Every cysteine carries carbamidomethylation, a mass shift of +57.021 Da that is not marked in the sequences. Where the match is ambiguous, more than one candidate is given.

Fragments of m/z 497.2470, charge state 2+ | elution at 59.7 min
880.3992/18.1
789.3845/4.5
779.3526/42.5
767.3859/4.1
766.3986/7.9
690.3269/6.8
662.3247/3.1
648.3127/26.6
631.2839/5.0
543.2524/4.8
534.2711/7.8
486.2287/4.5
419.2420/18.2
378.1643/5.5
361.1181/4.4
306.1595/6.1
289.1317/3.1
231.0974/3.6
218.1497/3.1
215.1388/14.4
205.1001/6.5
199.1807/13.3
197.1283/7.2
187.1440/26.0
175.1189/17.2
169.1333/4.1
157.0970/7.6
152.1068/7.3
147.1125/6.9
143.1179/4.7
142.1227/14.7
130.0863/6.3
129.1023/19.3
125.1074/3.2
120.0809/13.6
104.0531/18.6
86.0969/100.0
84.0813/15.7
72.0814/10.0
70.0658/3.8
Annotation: 86.10: immonium L/I, 104.05: immonium M, 175.12: y_1, 187.14: a_2, 197.13: b_2-H2O, 215.14: b_2, 289.13: y_2-NH3, 306.16: y_2, 361.12: int(MND), 419.24: y_3, 534.27: y_4, 631.28: y_5-NH3, 648.31: y_5, 779.35: y_6, 880.40: y_7
Candidate: LTMNDLMR, 0.99
PTMs: none
Calculated monoisotopic mass: 992.4783 Da
Precursor error: +1.1 ppm
Matched intensity: 63%
Protein: EF-hand domain-containing protein (DPMN_031890, A0A9D4RIF1)
Species: Dreissena polymorpha
Neutral mass: 992.479 Da

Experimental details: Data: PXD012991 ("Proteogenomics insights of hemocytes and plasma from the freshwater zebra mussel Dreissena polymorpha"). The sample analysed here came from Dreissena polymorpha. Proteins were subjected to digestion with trypsin. Spectra from Q Exactive.